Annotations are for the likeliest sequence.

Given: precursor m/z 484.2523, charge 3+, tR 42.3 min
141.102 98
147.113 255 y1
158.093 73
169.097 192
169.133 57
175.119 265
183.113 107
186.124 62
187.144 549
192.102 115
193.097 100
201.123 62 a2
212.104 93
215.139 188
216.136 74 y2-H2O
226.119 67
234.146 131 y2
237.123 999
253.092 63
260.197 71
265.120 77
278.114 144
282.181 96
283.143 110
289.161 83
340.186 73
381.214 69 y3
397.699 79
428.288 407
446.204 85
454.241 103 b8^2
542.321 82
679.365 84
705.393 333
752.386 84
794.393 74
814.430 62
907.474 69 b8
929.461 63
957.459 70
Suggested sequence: LDHTRAVNYFSK (90%)
Modified residues: none
Chemical formula: C65H99N19O19
Monoisotopic mass: 1449.7365 Da
Precursor mass error: -1.0 ppm
Explained intensity: 13%
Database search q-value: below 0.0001
Order not shown by the fragments: L1-N8

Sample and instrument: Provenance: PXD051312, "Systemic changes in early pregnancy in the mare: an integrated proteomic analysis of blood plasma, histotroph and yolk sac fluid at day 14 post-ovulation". Source species: Equus caballus. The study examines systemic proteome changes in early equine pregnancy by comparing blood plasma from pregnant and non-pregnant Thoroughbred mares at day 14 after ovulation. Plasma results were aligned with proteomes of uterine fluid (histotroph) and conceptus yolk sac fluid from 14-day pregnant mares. Digestion enzyme: trypsin. Fragmentation technique: HCD.